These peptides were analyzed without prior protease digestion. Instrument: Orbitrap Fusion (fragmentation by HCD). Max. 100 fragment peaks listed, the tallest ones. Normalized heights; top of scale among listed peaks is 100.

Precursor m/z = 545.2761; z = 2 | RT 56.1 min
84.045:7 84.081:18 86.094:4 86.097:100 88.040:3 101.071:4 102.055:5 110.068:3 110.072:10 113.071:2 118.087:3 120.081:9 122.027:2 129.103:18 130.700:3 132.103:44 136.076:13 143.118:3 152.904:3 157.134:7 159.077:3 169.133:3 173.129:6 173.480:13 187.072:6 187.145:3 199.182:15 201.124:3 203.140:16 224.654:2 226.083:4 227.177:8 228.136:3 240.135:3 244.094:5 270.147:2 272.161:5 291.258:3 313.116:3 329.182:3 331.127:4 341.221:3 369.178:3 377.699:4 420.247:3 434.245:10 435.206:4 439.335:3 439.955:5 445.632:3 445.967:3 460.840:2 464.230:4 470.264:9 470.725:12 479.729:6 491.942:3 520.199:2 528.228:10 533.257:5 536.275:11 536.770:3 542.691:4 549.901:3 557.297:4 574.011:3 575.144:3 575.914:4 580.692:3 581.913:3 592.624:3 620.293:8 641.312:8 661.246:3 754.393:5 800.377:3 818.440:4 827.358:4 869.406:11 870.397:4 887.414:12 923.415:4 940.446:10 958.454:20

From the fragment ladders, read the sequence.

The precursor appears at m/z 545.2761 with charge 2+; its neutral mass is 1088.538 Da.

Starting from water plus a proton (19.018), the y series reads from the C-terminus:
y1 132.103: +113.085 = L/I
y2 203.140: +71.037 = A
y? 533.257: +330.117 = an unassigned stretch
y? 620.293: +87.036 = S
From the last y ion to the intact peptide (MH+): 469.25 = an unassigned stretch

The b-ion series, read from the N-terminus, with a start of 1.007 (one proton):
b2 227.177: +226.170 = maybe L/I + L/I
b3 341.221: +114.044 = N
b4 470.264: +129.043 = E
b5 557.297: +87.033 = S
b? 800.377: +243.080 = a gap that may be D + Q, or E + N (this step gives no order)
b? 887.414: +87.037 = S
b? 958.454: +71.040 = A
Gap from the last b ion to MH+ - H2O: 113.08 = L/I

From these steps alone: [226.170]NES[243.080]SAL. Any L could be I.

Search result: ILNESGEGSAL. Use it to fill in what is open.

Gap 226.170 -> IL (226.168)
Gap 243.080 -> GEG (243.086)
The peptide's calculated mass is 1088.535 Da.

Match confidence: 99%
Labelled peaks: imm. E-H2O (84.045), imm. L/I (86.097), imm. E (102.055), y1 (132.103), internal-SA (159.077), internal-GE (187.072), a2 (199.182), y2 (203.140), internal-NE-H2O (226.083), b2 (227.177), internal-LN (228.136), internal-NE (244.094), y3-H2O (272.161), internal-NES-H2O (313.116), y4-H2O (329.182), internal-NES (331.127), b3 (341.221), b4 (470.264), y6 (533.257), parent-H2O++ (536.275), parent-NH3++ (536.770), b5 (557.297), y7 (620.293), b8 (800.377), b9-H2O (869.406), b9-NH3 (870.397), b9 (887.414), b10-H2O (940.446), b10 (958.454)